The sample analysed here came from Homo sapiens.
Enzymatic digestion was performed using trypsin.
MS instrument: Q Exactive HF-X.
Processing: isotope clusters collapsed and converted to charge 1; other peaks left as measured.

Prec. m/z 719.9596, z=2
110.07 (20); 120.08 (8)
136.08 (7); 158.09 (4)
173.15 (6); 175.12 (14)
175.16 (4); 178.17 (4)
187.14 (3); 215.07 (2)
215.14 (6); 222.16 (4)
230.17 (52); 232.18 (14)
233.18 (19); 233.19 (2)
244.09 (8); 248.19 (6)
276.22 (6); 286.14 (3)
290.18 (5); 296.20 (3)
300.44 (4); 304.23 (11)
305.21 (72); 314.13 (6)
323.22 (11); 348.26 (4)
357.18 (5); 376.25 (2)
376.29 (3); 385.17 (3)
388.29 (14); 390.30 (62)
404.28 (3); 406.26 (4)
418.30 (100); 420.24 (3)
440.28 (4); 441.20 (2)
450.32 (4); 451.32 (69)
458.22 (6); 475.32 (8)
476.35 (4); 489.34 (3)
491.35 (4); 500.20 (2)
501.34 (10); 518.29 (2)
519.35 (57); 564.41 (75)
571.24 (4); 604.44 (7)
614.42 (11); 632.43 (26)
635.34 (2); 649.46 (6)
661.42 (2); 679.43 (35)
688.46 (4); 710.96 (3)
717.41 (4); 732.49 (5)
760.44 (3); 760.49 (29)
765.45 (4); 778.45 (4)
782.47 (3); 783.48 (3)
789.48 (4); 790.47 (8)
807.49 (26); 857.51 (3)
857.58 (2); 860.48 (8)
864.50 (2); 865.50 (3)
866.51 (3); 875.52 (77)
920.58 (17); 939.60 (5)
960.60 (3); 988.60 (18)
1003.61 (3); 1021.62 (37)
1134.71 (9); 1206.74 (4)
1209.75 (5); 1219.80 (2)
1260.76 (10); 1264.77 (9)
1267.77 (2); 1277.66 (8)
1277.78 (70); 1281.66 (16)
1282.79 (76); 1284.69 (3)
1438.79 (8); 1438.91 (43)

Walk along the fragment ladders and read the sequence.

The precursor, m/z 719.9596 with charge state 2+, has neutral mass 1437.905 Da.

With water plus a proton (19.018) as the starting point, the y ladder from the C-terminus reads:
y1 451.32: +432.30 = K(+304.21)
y2 564.41: +113.09 = L/I
y3 679.43: +115.02 = D
y4 807.49: +128.06 = Q
y5 920.58: +113.09 = L/I
y6 1021.62: +101.04 = T
End of the y ladder to MH+: 417.29 = L/I with the terminal +304.21

b ladder, starting at 1.007 for a proton, read from the N-terminus:
b1 418.30: +417.29 = L/I with the terminal +304.21
b2 519.35: +101.05 = T
b3 632.43: +113.08 = L/I
b4 760.49: +128.06 = Q
b5 875.52: +115.03 = D
b6 988.60: +113.08 = L/I
Step from the final b ion to the whole peptide (MH+ - H2O): 432.30 = K(+304.21)

The peptide in the match is (+304.21)-ITLQDLK(+304.21), at 1437.905 Da by calculation. The masses do not tell L from I, so that choice is not read from the ladders.

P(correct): 0.99
Matched peaks: y1 (451.32), y2 (564.41), y3 (679.43), y4 (807.49), y5 (920.58), y6 (1021.62), b1 (418.30), b2 (519.35), b3 (632.43), b4 (760.49), b5 (875.52), b6 (988.60), y3-H2O (661.42), y4-H2O (789.48), y4-NH3 (790.47), y6-H2O (1003.61), b2-H2O (501.34), b3-H2O (614.42), b5-H2O (857.51), a1 (390.30), a2 (491.35), a3 (604.44), a4 (732.49), a6 (960.60), prec-H2O^2+ (710.96), prec (1438.91), int TL-CO (187.14), int TL (215.14), int QD (244.09), int LQD (357.18), int TLQD (458.22), intact tag (305.21)